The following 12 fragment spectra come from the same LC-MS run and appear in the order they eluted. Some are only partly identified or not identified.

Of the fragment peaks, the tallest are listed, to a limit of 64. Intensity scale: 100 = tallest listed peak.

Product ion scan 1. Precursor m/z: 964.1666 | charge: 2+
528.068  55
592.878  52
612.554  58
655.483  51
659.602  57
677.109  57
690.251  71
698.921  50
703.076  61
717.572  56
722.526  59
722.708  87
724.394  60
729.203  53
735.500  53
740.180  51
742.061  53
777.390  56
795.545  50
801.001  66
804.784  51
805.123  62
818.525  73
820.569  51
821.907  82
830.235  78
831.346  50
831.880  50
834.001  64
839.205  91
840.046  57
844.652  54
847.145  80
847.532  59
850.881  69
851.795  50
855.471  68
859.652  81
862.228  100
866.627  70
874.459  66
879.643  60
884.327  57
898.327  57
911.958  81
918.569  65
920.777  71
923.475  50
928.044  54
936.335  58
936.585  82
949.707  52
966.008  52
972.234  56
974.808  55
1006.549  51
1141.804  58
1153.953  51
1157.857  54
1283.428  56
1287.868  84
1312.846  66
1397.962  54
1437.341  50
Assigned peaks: nothing assigned
Sequence: none found

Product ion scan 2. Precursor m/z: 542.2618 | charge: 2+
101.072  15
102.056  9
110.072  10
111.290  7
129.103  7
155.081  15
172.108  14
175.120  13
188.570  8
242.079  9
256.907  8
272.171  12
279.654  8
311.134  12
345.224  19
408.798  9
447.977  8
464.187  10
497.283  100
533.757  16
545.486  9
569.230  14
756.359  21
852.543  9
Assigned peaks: {"175.12": "y1", "272.17": "y2", "497.28": "y4", "756.36": "y7", "311.13": "b3-NH3", "569.23": "b6-H2O", "101.07": "a1", "172.11": "a2", "533.76": "precursor-NH3++"}
Sequence: QAQGSDPQPR
Certainty: 90%

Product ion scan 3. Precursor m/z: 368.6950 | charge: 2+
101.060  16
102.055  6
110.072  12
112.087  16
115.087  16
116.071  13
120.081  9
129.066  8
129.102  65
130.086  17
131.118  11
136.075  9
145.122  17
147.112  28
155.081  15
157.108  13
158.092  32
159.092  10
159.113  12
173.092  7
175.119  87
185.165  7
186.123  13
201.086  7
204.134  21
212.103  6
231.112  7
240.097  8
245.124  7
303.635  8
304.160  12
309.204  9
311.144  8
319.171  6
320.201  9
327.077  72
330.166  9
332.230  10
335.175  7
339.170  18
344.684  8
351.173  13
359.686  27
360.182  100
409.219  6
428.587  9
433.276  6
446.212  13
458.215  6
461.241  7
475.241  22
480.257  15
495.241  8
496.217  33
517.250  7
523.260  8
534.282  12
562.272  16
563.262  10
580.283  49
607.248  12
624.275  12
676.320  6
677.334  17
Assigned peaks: {"175.12": "y1", "319.17": "y3", "523.26": "y5", "580.28": "y6", "475.24": "b5", "562.27": "b6", "157.11": "y1-H2O", "158.09": "y1-NH3", "245.12": "y2-NH3", "563.26": "y6-NH3", "458.22": "b5-NH3", "359.69": "precursor-H2O++", "360.18": "precursor-NH3++", "112.09": "immonium R-NH3", "120.08": "immonium F"}
Sequence: RGGFGSR
Certainty: 99%

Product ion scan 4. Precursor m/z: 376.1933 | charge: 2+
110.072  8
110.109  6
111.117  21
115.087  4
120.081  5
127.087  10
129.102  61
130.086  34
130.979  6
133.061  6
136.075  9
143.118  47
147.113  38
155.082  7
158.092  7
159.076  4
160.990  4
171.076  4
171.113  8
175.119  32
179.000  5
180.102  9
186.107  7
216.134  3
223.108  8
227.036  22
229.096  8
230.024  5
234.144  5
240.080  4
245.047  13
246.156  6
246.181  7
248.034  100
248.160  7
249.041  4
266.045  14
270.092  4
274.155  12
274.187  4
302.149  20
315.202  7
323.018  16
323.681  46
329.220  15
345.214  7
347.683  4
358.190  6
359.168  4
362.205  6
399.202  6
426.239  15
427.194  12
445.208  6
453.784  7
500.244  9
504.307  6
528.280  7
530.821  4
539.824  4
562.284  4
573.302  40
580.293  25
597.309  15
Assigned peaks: {"175.12": "y1", "426.24": "y4", "597.31": "y7", "347.68": "y8++", "155.08": "b2", "158.09": "y1-NH3", "580.29": "y7-NH3", "127.09": "a2"}
Sequence: GPGGGPPGR
Certainty: 90%

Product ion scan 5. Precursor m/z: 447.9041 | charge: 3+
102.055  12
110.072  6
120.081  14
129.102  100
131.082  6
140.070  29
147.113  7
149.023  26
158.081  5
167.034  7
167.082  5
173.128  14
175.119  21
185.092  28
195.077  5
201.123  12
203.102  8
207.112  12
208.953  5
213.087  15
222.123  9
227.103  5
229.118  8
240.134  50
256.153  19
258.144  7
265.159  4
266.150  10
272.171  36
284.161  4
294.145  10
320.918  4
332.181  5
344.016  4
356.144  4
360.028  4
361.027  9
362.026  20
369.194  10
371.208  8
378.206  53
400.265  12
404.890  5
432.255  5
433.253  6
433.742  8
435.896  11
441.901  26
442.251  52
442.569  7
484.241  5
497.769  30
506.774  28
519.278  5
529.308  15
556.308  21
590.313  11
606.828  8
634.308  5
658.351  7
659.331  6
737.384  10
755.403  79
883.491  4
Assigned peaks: {"175.12": "y1", "272.17": "y2", "400.27": "y3", "529.31": "y4", "265.16": "y4++", "658.35": "y5", "755.40": "y6", "378.21": "y6++", "883.49": "y7", "442.25": "y7++", "506.77": "y8++", "556.31": "y9++", "371.21": "y9+++", "606.83": "y10++", "404.89": "y10+++", "256.15": "y4-H2O++", "433.74": "y7-NH3++", "497.77": "y8-H2O++", "213.09": "b2-H2O", "102.06": "a1", "203.10": "a2", "441.90": "precursor-H2O+++", "173.13": "int(TV-CO)", "201.12": "int(TV)", "227.10": "int(PE)", "229.12": "int(VE)", "240.13": "int(EK-H2O)", "258.14": "int(EK)", "356.14": "int(PEE)", "484.24": "int(EKPE)"}
Sequence: ETVEKPEEKPR
Certainty: 99%

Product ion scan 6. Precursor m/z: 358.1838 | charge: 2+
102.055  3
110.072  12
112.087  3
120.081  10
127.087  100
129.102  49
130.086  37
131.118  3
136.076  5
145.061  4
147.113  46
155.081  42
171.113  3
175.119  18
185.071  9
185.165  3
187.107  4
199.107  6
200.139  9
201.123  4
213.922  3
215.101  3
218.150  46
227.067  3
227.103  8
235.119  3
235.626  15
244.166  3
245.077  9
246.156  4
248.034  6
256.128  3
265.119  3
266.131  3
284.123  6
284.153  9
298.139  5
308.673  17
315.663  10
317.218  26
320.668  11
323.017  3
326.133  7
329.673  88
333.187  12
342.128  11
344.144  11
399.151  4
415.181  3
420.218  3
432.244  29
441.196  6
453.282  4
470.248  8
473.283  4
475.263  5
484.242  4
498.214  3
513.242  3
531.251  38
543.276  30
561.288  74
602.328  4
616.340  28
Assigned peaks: {"147.11": "y1", "218.15": "y2", "317.22": "y3", "432.24": "y4", "561.29": "y5", "329.67": "y6++", "155.08": "b2", "284.12": "b3", "399.15": "b4", "498.21": "b5", "129.10": "y1-H2O", "130.09": "y1-NH3", "200.14": "y2-H2O", "201.12": "y2-NH3", "543.28": "y5-H2O", "320.67": "y6-H2O++", "127.09": "a2", "256.13": "a3", "171.11": "int(VA)", "187.11": "int(DV-CO)", "199.11": "int(PE-CO)", "215.10": "int(DV)", "227.07": "int(ED-H2O)", "227.10": "int(PE)", "245.08": "int(ED)", "326.13": "int(EDV-H2O)", "342.13": "int(PED)", "344.14": "int(EDV)", "415.18": "int(EDVA)", "441.20": "int(PEDV)", "102.06": "immonium E"}
Sequence: GPEDVAK
Certainty: 99%

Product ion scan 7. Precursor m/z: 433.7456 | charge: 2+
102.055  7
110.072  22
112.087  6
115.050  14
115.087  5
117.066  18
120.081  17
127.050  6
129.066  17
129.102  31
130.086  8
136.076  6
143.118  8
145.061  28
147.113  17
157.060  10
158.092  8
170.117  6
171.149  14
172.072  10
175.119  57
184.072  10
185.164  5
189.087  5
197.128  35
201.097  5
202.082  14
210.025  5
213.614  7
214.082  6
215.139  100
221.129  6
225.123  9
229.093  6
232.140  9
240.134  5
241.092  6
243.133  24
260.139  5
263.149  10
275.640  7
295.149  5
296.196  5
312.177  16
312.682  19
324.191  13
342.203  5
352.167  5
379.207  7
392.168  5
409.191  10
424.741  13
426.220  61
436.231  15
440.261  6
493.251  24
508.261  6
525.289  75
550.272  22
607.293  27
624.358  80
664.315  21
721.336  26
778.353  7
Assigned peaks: {"175.12": "y1", "312.18": "y2", "426.22": "y3", "525.29": "y4", "263.15": "y4++", "624.36": "y5", "312.68": "y5++", "243.13": "b2", "342.20": "b3", "158.09": "y1-NH3", "295.15": "y2-NH3", "409.19": "y3-NH3", "508.26": "y4-NH3", "225.12": "b2-H2O", "324.19": "b3-H2O", "102.06": "a1", "215.14": "a2", "424.74": "precursor-H2O++", "110.07": "immonium H", "112.09": "immonium R-NH3"}
Sequence: EIVVNHR
Certainty: 99%

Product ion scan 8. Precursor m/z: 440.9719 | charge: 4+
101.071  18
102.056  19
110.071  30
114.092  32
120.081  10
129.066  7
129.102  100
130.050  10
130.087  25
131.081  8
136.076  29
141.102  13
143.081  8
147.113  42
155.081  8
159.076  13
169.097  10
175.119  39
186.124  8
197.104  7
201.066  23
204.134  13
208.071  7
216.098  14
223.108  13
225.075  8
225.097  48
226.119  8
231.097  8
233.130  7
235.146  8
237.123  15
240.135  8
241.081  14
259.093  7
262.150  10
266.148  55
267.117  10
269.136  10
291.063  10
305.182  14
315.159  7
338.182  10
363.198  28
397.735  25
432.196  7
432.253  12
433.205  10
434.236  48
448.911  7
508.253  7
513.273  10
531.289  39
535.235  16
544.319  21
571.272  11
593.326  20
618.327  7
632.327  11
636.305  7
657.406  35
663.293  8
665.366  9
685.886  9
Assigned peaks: {"175.12": "y1", "262.15": "y2", "363.20": "y3", "434.24": "y4", "531.29": "y5", "266.15": "y5++", "129.10": "b2++", "508.25": "b8++", "513.27": "y5-H2O", "571.27": "b10-H2O++", "216.10": "int(GSA)", "240.14": "int(APA)", "102.06": "immonium E"}
Sequence: KKLEEEEEGSAPATSR
Certainty: 90%

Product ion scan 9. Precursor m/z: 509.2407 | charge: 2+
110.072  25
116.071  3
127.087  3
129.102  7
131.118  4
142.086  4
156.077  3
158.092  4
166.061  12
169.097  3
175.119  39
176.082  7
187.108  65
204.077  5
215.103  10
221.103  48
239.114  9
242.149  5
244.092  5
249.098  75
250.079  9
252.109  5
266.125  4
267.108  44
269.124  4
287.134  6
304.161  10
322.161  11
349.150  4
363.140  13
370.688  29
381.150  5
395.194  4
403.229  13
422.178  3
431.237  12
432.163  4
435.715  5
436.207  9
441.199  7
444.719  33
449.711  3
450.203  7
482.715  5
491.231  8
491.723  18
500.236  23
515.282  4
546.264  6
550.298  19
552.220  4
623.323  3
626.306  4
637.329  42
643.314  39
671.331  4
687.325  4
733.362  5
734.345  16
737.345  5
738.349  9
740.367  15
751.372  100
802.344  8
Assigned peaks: nothing assigned
Sequence: no confident match

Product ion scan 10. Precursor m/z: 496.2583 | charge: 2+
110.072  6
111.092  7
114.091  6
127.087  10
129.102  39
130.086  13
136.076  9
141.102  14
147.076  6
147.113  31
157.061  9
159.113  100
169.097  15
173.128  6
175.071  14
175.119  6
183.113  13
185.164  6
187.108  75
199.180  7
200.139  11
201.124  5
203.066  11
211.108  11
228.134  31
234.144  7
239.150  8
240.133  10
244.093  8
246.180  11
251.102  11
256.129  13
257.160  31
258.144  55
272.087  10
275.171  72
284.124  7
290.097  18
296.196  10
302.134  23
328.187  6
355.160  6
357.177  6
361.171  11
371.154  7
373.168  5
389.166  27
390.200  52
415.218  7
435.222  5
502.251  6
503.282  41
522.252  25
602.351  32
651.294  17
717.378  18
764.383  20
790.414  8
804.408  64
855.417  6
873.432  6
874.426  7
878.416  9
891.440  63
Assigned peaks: {"147.11": "y1", "234.14": "y2", "435.22": "y4", "522.25": "y5", "651.29": "y6", "764.38": "y7", "878.42": "y8", "228.13": "b2", "129.10": "y1-H2O", "130.09": "y1-NH3", "211.11": "b2-NH3", "200.14": "a2"}
Sequence: LNLESSNSK
Certainty: 90%
Likely interfering peptide: VSSDVIDQK/2 at m/z 495.76, with b2 187.11, y2 275.17, b4 389.17, y3 390.20, y4 503.28, y5 602.35, y6 717.38, y7 804.41, y8 891.44

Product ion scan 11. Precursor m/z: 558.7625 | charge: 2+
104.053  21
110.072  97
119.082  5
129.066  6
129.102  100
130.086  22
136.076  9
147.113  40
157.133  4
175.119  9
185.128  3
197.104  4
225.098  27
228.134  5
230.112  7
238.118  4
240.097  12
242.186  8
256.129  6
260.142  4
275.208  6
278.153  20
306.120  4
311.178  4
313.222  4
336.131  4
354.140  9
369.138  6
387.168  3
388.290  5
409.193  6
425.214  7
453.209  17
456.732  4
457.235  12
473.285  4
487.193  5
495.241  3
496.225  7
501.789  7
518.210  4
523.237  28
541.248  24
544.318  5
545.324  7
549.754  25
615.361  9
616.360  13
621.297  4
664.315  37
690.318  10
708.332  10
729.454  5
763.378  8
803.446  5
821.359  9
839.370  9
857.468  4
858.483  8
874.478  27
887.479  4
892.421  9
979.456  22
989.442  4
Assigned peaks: {"147.11": "y1", "278.15": "y2", "409.19": "y3", "496.23": "y4", "664.32": "y6", "763.38": "y7", "892.42": "y8", "979.46": "y9", "225.10": "b2", "354.14": "b3", "453.21": "b4", "621.30": "b6", "708.33": "b7", "839.37": "b8", "129.10": "y1-H2O", "130.09": "y1-NH3", "260.14": "y2-H2O", "336.13": "b3-H2O", "690.32": "b7-H2O", "821.36": "b8-H2O", "197.10": "a2", "425.21": "a4", "549.75": "precursor-H2O++", "238.12": "int(PAS-H2O)", "256.13": "int(PAS)", "387.17": "int(PASM)", "518.21": "int(PASMM)", "104.05": "immonium M", "110.07": "immonium H"}
Sequence: HSEVPASMMK
Certainty: 99%

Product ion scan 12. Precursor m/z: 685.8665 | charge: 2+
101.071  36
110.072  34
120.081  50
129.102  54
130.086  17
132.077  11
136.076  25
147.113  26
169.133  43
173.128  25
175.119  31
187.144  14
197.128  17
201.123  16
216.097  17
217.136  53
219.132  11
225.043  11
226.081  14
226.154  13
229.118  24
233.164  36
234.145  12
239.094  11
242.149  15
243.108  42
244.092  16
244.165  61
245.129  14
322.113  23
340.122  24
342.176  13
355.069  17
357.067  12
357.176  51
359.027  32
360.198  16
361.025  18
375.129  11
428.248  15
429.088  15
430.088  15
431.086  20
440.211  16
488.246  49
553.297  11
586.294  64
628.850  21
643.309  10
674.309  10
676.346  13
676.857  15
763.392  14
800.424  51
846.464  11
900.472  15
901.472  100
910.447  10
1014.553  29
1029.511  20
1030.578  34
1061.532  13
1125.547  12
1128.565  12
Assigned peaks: {"175.12": "y1", "360.20": "y4", "586.29": "y6", "800.42": "y8", "901.47": "y9", "1014.55": "y10", "229.12": "b2", "357.18": "b3", "553.30": "b5-H2O", "201.12": "a2", "676.86": "precursor-H2O++", "101.07": "immonium Q"}
Sequence: LDQLTITPEAGGR
Certainty: 99%

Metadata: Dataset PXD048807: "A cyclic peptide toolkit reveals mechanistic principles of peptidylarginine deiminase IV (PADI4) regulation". Derived from Mus musculus. Experimental condition: strain: E14 mouse embryonic stem cells; material: cell lysate; genotype: stable expression of human PADI4; extract: cyclic peptide pull-down. Proteins were proteolysed with trypsin. Peptides were fragmented with HCD and the spectra were recorded on Q Exactive.